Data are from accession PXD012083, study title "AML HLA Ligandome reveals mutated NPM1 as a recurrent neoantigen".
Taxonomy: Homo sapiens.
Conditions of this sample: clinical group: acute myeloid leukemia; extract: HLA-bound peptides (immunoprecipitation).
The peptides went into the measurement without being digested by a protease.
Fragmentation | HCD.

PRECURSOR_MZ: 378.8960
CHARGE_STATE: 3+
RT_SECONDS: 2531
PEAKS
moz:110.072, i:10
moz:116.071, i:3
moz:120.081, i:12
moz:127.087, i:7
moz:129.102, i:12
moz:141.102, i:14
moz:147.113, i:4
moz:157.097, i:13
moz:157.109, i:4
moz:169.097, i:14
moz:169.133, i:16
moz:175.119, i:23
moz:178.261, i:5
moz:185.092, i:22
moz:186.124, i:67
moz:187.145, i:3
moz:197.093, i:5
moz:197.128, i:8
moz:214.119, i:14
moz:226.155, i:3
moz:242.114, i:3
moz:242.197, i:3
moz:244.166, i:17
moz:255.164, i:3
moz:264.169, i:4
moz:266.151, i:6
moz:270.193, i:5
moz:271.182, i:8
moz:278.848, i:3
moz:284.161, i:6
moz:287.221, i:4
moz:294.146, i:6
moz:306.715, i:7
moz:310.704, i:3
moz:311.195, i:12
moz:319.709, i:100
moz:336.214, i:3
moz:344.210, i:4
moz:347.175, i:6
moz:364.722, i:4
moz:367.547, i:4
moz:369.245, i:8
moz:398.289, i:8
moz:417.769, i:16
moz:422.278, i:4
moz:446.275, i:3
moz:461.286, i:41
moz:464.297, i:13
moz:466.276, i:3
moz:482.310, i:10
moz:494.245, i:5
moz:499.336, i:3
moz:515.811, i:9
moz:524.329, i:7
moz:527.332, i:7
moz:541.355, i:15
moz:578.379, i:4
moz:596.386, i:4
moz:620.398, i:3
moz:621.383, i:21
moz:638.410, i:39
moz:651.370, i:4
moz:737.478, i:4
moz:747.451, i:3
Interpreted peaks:
175.119  y1
541.355  y4
271.182  y4 2+
638.410  y5
319.709  y5 2+
737.478  y6
369.245  y6 2+
417.769  y7 2+
278.848  y7 3+
461.286  y8 2+
214.119  b2
157.109  y1-H2O
524.329  y4-NH3
621.383  y5-NH3
311.195  y5-NH3 2+
197.093  b2-NH3
186.124  a2
157.097  internal-SP-CO
169.133  internal-PV-CO
185.092  internal-SP
197.128  internal-PV
242.197  internal-LR-CO
266.151  internal-VSP-H2O
270.193  internal-LR
284.161  internal-VSP
464.297  internal-PPLR
Peptide: NVSPVPPLRR
Probability: 0.99
PTMs: none | Explained intensity: 68% | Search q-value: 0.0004 | Source protein: Histone-lysine N-methyltransferase KMT5C (KMT5C, Q86Y97) | Residues: 35-44 | Protein's organism: Homo sapiens | Neutral mass: 1133.666 Da | Order not shown by the fragments: N1-V2, P7-R9